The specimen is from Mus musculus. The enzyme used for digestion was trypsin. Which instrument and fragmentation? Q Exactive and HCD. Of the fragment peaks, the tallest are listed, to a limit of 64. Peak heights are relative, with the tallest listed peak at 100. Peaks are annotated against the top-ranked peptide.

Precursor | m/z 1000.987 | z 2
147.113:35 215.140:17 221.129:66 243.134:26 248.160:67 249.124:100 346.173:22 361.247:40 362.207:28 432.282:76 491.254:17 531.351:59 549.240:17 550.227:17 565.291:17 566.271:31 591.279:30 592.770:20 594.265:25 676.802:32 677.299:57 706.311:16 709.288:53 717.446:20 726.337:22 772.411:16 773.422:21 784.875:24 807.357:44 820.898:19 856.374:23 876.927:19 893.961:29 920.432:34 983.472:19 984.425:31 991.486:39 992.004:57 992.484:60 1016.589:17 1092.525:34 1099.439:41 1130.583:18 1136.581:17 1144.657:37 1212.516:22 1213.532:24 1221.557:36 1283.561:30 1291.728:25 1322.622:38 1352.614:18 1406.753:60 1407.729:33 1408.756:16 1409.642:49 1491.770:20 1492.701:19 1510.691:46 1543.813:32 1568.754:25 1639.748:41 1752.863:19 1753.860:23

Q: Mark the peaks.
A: {"b2": 249.124, "a2": 221.129, "y12": 1409.642, "y13": 1510.691, "y6": 807.357, "y14": 1639.748, "y8": 991.486, "y11": 1322.622, "y10": 1221.557, "y1": 147.113, "y7": 920.432, "y9": 1092.525, "y4": 591.279, "b3": 362.207, "y15 2+": 876.927, "y13-H2O": 1492.701, "b4": 491.254, "y5": 706.311}

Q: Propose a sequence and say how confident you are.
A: TFLETSTETALTN[Deamidated]EWEK
Match probability: 99%

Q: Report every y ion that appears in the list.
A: y1, y4, y5, y6, y7, y8, y9, y10, y11, y12, y13, y14 and y15.

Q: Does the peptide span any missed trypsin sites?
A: There are none.

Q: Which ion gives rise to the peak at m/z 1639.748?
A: That peak, m/z 1639.748, is y14: the last 14 residues (ETSTETALTNEWEK), charge 1+.

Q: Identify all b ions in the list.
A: b2, b3 and b4.